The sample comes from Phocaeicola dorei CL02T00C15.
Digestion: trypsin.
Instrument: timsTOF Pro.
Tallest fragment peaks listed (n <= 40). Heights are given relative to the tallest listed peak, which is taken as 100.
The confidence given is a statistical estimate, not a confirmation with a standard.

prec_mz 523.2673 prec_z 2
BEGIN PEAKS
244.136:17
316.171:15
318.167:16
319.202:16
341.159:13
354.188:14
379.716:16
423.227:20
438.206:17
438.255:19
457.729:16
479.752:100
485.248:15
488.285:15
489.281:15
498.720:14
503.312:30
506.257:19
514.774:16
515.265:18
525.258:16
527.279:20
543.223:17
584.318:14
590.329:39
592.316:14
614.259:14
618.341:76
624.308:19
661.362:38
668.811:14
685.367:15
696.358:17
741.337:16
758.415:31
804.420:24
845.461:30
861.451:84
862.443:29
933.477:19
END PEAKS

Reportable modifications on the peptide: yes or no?
The answer is no.

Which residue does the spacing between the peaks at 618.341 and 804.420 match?
Measured gap 186.079 versus residue mass 186.079: a match to tryptophan (W).

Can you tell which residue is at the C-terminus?
K, lysine.

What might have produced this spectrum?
{"SPGWDAITAK": "99%"}

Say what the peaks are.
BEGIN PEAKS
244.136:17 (none)
316.171:15 (none)
318.167:16 (none)
319.202:16 (y(3))
341.159:13 (PGW internal)
354.188:14 (none)
379.716:16 (none)
423.227:20 (none)
438.206:17 (none)
438.255:19 (none)
457.729:16 (none)
479.752:100 (y(9)(2+))
485.248:15 (none)
488.285:15 (none)
489.281:15 (none)
498.720:14 (none)
503.312:30 (y(5))
506.257:19 (none)
514.774:16 (none)
515.265:18 (none)
525.258:16 (none)
527.279:20 (none)
543.223:17 (b(5))
584.318:14 (none)
590.329:39 (none)
592.316:14 (none)
614.259:14 (b(6))
618.341:76 (y(6))
624.308:19 (none)
661.362:38 (none)
668.811:14 (none)
685.367:15 (none)
696.358:17 (none)
741.337:16 (none)
758.415:31 (none)
804.420:24 (y(7))
845.461:30 (none)
861.451:84 (y(8))
862.443:29 (none)
933.477:19 (none)
END PEAKS

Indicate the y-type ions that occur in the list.
y3, y5, y6, y7, y8 and y9.